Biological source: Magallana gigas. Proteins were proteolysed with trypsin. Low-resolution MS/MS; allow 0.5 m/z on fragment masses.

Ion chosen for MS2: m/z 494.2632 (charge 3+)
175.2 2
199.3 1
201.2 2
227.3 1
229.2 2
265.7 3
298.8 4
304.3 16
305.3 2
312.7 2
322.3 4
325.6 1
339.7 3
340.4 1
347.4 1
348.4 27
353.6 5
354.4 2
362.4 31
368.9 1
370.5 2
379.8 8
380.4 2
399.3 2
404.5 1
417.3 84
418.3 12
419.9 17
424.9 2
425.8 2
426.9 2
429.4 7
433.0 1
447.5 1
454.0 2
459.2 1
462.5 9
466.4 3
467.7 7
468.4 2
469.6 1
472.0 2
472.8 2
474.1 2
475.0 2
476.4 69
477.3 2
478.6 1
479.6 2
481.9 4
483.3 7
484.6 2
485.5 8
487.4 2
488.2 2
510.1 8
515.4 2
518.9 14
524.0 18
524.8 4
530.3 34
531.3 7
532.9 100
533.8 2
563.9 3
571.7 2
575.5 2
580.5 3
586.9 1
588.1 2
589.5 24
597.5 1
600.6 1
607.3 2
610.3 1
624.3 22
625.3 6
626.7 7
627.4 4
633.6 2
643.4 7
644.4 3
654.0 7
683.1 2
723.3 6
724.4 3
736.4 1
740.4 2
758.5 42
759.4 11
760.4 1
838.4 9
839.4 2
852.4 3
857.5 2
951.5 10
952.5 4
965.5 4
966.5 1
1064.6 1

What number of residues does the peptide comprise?
13 residues in total.

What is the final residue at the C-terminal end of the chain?
Arginine (R).

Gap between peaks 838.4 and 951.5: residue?
Observed difference: 113.1. Matching residue: leucine or isoleucine (L/I). Residue mass: 113.1.

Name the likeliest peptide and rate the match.
SGHENVVDLLIER, probability 99%

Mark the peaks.
417.3 y3, 530.3 y4, 265.7 y4++, 643.4 y5, 322.3 y5++, 758.5 y6, 379.8 y6++, 857.5 y7, 429.4 y7++, 624.3 b6, 312.7 b6++, 723.3 b7, 362.4 b7++, 838.4 b8, 419.9 b8++, 951.5 b9, 476.4 b9++, 532.9 b10++, 589.5 b11++, 654.0 b12++, 607.3 b6-NH3, 524.0 b10-H2O++, 304.3 y2 or b6-NH3++, 418.3 y3 isotope, 531.3 y4 isotope, 625.3 b6 isotope, 644.4 y5 isotope, 724.4 b7 isotope, 759.4 y6 isotope, 839.4 b8 isotope, 952.5 b9 isotope

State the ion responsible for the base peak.
m/z: 532.9 | Ion: b10++ | Description: the first 10 residues (SGHENVVDLL), charge 2+

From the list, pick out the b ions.
b6, b7, b8, b9, b10, b11 and b12.

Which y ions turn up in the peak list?
y3, y4, y5, y6 and y7.